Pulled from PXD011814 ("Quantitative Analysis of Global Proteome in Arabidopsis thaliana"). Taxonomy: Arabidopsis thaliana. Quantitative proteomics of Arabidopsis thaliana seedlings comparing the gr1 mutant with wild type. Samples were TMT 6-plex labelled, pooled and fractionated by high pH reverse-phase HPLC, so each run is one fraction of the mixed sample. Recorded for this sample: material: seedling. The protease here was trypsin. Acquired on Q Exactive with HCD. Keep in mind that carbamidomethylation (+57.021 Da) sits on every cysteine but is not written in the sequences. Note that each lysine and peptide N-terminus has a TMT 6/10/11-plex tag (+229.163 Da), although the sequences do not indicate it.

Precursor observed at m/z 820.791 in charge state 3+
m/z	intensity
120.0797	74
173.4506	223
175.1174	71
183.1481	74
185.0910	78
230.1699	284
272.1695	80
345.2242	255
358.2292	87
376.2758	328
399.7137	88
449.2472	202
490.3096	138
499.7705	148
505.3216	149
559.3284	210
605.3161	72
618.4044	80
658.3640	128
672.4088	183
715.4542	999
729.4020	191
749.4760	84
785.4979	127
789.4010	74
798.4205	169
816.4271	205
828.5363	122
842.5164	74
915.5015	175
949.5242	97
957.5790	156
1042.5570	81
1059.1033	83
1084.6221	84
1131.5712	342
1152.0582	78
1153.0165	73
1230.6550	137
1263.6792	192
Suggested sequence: EEGLASVTDVTTAELPLEK
Estimated confidence: confident, 99%
Elemental formula: C102[13C]8H184N22[15N]2O38
Bond coverage: 12 of 18
Residues the ladder does not order: E1-L4, T8-D9, T11-A13
Interpreted peaks:
230.1699,whole tag
358.2292,y4²⁺
376.2758,y1
505.3216,y2
618.4044,y3
658.3640,b4
715.4542,y4
729.4020,b5
798.4205,b6-H2O
816.4271,b6
828.5363,y5
915.5015,b7
949.5242,y16-H2O²⁺
957.5790,y6
1042.5570,y18-H2O²⁺
1131.5712,b9
1230.6550,b10